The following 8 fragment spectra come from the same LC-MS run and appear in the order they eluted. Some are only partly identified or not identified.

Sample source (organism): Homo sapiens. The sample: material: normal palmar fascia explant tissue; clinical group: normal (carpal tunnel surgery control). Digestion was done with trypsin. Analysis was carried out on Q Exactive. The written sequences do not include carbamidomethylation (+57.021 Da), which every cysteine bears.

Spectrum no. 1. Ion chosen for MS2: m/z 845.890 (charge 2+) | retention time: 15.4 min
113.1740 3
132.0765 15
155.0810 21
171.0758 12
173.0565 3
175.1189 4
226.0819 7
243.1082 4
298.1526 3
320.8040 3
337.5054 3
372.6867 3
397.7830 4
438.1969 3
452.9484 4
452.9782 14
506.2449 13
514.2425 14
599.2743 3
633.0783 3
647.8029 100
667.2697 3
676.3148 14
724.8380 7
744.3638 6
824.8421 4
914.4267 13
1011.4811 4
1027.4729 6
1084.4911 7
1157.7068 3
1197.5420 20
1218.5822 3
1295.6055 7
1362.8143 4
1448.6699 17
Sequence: NQPGPP[+15.9949]GP[+15.9949]P[+15.9949]GP[+15.9949]P[+15.9949]GSAGAR (0.75)
Matched peaks:
ion	m/z
int(PG)	155.0810
int(P[+15.9949]G)	171.0758
y1	175.1189
b2-17	226.0819
b2	243.1082
y11^2+	514.2425
y13^2+	599.2743
y14^2+	647.8029
y15^2+	676.3148
y16^2+	724.8380
y8	744.3638
y10	914.4267
y11	1027.4729
y12	1084.4911
y13	1197.5420
y16	1448.6699

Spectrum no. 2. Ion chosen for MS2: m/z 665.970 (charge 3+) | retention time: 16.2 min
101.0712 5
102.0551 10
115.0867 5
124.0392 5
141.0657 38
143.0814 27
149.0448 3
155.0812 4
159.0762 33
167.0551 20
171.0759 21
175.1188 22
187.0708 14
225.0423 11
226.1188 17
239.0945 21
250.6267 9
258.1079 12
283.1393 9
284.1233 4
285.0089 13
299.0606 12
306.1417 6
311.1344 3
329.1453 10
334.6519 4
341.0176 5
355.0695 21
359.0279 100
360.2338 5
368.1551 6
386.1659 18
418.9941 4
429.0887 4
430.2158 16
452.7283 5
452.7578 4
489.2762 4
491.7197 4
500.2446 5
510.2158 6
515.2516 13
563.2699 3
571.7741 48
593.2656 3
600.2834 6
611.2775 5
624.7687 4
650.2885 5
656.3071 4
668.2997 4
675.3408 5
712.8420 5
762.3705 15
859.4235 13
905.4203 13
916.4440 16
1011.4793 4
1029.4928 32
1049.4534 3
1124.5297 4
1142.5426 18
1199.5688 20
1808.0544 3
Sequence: GEP[+15.9949]GSAGPQGP[+15.9949]P[+15.9949]GPSGEEGKR (0.70)
Matched peaks:
ion	m/z
Imm-Q	101.0712
Imm-E	102.0551
a2	159.0762
y1	175.1188
b2	187.0708
int(AGP)	226.1188
int(P[+15.9949]GS)	258.1079
int(GPQ)	283.1393
int(GP[+15.9949]P[+15.9949])	284.1233
int(P[+15.9949]GSA)	329.1453
y3	360.2338
int(P[+15.9949]GSAG)	386.1659
y8^2+	430.2158
y4	489.2762
y10^2+	515.2516
y11^2+	571.7741
y12^2+	600.2834
y6	675.3408
y14^2+	712.8420
y7	762.3705
y8	859.4235
y19^2+	905.4203
y9	916.4440
y10-18	1011.4793
y10	1029.4928
y11-18	1124.5297
y11	1142.5426
y12	1199.5688

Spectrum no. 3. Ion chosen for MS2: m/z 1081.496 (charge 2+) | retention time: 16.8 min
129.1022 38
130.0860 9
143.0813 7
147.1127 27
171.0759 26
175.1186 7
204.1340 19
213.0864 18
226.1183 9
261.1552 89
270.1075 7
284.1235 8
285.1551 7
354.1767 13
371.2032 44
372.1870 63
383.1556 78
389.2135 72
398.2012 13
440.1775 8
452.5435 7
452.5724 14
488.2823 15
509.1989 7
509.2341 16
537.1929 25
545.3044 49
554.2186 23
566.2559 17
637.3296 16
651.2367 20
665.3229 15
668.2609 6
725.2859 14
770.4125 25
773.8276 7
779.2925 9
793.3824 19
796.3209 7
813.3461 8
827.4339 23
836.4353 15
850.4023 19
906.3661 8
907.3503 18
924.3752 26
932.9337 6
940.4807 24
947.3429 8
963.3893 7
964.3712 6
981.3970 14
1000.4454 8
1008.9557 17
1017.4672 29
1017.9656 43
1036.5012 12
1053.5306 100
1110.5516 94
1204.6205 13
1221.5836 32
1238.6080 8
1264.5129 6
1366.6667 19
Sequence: GAP[+15.9949]GPDGNNGAQGP[+15.9949]P[+15.9949]GPQGVQGGK (0.55); or GAPGP[+15.9949]DGNNGAQGP[+15.9949]P[+15.9949]GPQGVQGGK (0.15)
Matched peaks (top candidate):
ion	m/z
y1-18	129.1022
y1-17	130.0860
int(P[+15.9949]G-28)	143.0813
y1	147.1127
int(P[+15.9949]G)	171.0759
y2	204.1340
int(PD)	213.0864
int(PQ)	226.1183
y3	261.1552
int(GPD)	270.1075
int(GP[+15.9949]P[+15.9949])	284.1235
int(QGV)	285.1551
y4-18	371.2032
y4-17	372.1870
int(P[+15.9949]GPD)	383.1556
y4	389.2135
int(P[+15.9949]GPDG)	440.1775
y5	488.2823
int(P[+15.9949]P[+15.9949]GPQ)	509.2341
y6	545.3044
int(P[+15.9949]GPDGN)	554.2186
int(P[+15.9949]P[+15.9949]GPQG)	566.2559
y8	770.4125
b9-17	779.2925
b9	796.3209
y9	827.4339
b11-18	906.3661
b11-17	907.3503
b11	924.3752
y10	940.4807
y22-17^2+	1008.9557
y22^2+	1017.4672
y22^2+ isotope	1017.9656
y11-17	1036.5012
y11	1053.5306
y12	1110.5516
y13-17	1221.5836
y13	1238.6080
y15	1366.6667

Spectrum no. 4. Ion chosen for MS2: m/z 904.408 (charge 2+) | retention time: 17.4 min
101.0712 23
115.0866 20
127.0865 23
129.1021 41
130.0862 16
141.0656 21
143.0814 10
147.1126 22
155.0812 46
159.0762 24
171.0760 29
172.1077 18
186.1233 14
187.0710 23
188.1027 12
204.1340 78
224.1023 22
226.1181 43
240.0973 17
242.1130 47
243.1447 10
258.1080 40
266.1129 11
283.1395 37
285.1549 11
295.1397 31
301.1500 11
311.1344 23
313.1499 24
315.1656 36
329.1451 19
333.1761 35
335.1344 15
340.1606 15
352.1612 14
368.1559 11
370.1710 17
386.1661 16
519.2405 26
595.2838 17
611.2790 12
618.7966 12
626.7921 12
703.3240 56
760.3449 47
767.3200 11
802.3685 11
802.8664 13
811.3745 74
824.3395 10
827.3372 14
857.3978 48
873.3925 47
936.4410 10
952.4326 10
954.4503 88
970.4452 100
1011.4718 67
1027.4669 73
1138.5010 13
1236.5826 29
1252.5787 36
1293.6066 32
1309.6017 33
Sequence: GEPGSAGPQGPP[+15.9949]GPSGEEGK (0.65); or GEP[+15.9949]GSAGPQGPPGPSGEEGK (0.05)
Matched peaks (top candidate):
ion	m/z
Imm-Q	101.0712
int(PG-28)	127.0865
y1-18	129.1021
y1-17	130.0862
int(P[+15.9949]G-28)	143.0814
y1	147.1126
int(PG)	155.0812
a2	159.0762
int(P[+15.9949]G)	171.0760
y2-18	186.1233
b2	187.0710
y2	204.1340
int(PGS-18)	224.1023
int(PQ)	226.1181
int(PGS)	242.1130
b3-18	266.1129
int(GPQ)	283.1395
int(PGSA)	313.1499
y3-18	315.1656
y3	333.1761
int(GPQG)	340.1606
int(PGSAG)	370.1710
y5	519.2405
y13^2+	626.7921
y7	703.3240
y8	760.3449
y18-18^2+	802.3685
y18-17^2+	802.8664
y18^2+	811.3745
y9	873.3925
y10-18	952.4326
y10	970.4452
y11	1027.4669
y12-17	1138.5010
y13	1252.5787
y14	1309.6017

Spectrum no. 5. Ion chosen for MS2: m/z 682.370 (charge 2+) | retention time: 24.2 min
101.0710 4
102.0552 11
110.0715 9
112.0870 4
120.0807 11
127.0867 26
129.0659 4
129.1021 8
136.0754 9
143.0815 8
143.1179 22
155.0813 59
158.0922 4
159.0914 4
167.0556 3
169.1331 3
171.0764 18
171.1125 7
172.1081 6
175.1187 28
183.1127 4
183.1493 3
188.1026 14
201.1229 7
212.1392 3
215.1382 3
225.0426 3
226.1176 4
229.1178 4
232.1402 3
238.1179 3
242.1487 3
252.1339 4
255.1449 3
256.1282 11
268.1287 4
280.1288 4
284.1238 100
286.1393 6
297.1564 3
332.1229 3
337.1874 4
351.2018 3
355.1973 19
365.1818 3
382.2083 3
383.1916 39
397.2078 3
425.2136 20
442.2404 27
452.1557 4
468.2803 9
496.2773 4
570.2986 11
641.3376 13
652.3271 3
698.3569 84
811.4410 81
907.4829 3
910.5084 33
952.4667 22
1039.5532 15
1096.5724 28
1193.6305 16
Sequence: GLPGEVLGAQP[+15.9949]GPR (0.75)
Matched peaks:
ion	m/z
Imm-Q	101.0710
Imm-E	102.0552
Imm-R-17	112.0870
int(PG-28)	127.0867
int(GA)	129.0659
int(P[+15.9949]G-28)	143.0815
a2	143.1179
int(PG)	155.0813
y1-17	158.0922
int(P[+15.9949]G)	171.0764
b2	171.1125
y1	175.1187
int(EV-28)	201.1229
int(EV)	229.1178
int(LGA)	242.1487
y2-17	255.1449
int(P[+15.9949]GP)	268.1287
int(PGE)	284.1238
int(GEV)	286.1393
int(PGEV)	383.1916
int(LPGE)	397.2078
y4-17	425.2136
y4	442.2404
int(PGEVL)	496.2773
y5	570.2986
y6	641.3376
y7	698.3569
y8	811.4410
y9	910.5084
y10	1039.5532
y11	1096.5724
y12	1193.6305

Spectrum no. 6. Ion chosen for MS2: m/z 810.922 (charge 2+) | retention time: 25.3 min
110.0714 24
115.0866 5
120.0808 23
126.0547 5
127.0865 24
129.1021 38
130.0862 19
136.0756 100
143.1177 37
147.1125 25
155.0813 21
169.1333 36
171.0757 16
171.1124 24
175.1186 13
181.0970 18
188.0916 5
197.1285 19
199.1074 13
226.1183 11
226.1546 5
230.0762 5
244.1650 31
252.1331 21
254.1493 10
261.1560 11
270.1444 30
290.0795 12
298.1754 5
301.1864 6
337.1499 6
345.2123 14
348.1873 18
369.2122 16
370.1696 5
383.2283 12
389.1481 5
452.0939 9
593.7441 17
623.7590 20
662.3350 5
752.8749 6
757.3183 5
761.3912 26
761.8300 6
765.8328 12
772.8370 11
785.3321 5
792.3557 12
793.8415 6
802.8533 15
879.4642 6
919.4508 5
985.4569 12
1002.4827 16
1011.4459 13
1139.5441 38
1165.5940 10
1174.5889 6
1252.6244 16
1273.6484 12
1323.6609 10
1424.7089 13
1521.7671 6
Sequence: VPTAIHQLYLDSNK and a sodium ion in place of a proton (+21.982 Da), position not fixed by the fragments (0.90)
Matched peaks:
ion	m/z
Imm-H	110.0714
y1-18	129.1021
y1-17	130.0862
Imm-Y	136.0756
y1	147.1125
a2	169.1333
int(PT-28)	171.1124
int(PT-18)	181.0970
b2	197.1285
int(PT)	199.1074
int(PTA-18)	252.1331
y2	261.1560
int(PTA)	270.1444
b3	298.1754
y3	348.1873
b4	369.2122
int(PTAI)	383.2283
y11^2+	662.3350
y13-17^2+	752.8749
y13^2+	761.3912
y8-17	985.4569
y8	1002.4827
y9	1139.5441
y10	1252.6244
b11	1273.6484
y11	1323.6609
y12	1424.7089
y13	1521.7671

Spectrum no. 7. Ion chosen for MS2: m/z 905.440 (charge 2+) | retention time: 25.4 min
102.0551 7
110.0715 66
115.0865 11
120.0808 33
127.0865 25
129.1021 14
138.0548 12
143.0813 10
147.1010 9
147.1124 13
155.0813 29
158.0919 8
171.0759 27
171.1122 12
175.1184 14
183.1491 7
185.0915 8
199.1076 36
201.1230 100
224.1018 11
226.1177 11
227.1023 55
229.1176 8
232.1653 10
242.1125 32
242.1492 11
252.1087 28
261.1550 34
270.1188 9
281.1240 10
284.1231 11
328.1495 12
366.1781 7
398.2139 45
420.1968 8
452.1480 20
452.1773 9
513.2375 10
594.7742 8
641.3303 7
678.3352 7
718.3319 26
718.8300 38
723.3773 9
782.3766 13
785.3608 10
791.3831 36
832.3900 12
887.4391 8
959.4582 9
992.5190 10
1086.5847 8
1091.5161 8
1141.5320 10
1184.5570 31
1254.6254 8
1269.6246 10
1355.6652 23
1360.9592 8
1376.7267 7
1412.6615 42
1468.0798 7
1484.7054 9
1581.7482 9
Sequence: DLPETLNELHLDHNK plus a sodium ion in place of a proton (+21.982 Da), site not determined (0.90)
Matched peaks:
ion	m/z
Imm-E	102.0551
Imm-H	110.0715
y1-18	129.1021
y1	147.1124
int(PE-28)	199.1076
a2	201.1230
int(PE)	227.1023
b2	229.1176
int(HN)	252.1087
y2	261.1550
int(PET)	328.1495
int(HLD)	366.1781
y3	398.2139
y4	513.2375
y11^2+	678.3352
y13-18^2+	782.3766
y13^2+	791.3831
b14^2+	832.3900
y9	1141.5320
b10	1184.5570
y10	1254.6254
y11	1355.6652
b12	1412.6615
y12	1484.7054
y13	1581.7482

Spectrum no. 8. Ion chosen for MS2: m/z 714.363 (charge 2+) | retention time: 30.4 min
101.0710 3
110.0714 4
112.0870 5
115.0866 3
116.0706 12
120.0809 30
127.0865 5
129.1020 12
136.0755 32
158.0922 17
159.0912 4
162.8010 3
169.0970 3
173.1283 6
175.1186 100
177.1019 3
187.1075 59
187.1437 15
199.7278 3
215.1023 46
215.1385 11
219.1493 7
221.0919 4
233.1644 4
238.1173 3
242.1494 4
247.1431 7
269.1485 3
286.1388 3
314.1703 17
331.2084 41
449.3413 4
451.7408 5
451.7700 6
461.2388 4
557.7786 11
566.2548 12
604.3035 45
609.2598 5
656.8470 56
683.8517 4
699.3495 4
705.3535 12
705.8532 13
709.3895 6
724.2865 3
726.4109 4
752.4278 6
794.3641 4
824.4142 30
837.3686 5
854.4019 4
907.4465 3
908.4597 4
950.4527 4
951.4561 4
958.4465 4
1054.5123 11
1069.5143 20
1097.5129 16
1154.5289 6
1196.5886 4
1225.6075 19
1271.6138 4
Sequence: DVVFLLDGSEGVR and a sodium ion in place of a proton (+21.982 Da), position not fixed by the fragments (0.90)
Matched peaks:
ion	m/z
Imm-R-17	112.0870
Imm-F	120.0809
y1-17	158.0922
y1	175.1186
a2	187.1075
b2	215.1023
int(VF-28)	219.1493
int(VF)	247.1431
int(EGV)	286.1388
b3	314.1703
y3	331.2084
b4	461.2388
y10^2+	557.7786
y6	604.3035
y12^2+	656.8470
prec-18^2+	705.3535
prec-17^2+	705.8532
y7-17	724.2865
b7	824.4142
y8-17	837.3686
y8	854.4019
b9-18	950.4527
b9-18 isotope	951.4561
a10	1069.5143
b10	1097.5129
b11	1154.5289
y11-17	1196.5886